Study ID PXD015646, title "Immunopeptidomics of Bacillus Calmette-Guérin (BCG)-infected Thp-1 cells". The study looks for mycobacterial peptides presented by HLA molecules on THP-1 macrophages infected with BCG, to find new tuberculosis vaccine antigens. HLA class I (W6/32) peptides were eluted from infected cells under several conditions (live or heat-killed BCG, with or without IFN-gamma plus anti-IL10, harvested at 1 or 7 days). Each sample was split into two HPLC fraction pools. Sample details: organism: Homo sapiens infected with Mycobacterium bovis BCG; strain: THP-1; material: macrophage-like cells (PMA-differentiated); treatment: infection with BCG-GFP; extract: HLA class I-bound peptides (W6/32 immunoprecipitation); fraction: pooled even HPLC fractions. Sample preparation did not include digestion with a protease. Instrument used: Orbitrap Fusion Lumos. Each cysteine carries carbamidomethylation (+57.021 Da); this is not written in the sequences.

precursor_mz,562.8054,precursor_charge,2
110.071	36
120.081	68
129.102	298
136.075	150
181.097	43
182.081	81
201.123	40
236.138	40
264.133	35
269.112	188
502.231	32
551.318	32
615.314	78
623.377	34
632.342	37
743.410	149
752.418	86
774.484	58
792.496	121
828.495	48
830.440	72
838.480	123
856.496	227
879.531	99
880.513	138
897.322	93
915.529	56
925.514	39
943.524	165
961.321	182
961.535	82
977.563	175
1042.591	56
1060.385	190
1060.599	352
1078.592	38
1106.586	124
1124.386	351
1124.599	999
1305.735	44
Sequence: M(+15.99)PKELKLSY (confidence 0.99)
Modified residues: oxidation on M1 | Molecular formula: C51H85N11O15S | Monoisotopic mass: 1123.5947 Da | Precursor mass error: +1.3 ppm | Intensity explained: 58% | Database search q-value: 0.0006 | From protein: Caspase recruitment domain-containing protein 8 (CARD8, Q9Y2G2) | Residues: 385-393 | Order not shown by the fragments: none
Assigned peaks:
Imm-Y: 136.075
b2-CH4SO: 181.097
y1: 182.081
y2: 269.112
b4: 502.231
b5-CH4SO: 551.318
b5: 615.314
y5: 623.377
b6: 743.410
y6: 752.418
b7-CH4SO: 792.496
a7: 828.495
b7-H2O: 838.480
b7: 856.496
b8-CH4SO: 879.531
y7: 880.513
a8: 915.529
b8-H2O: 925.514
b8: 943.524
y8: 977.563
precursor: 1124.599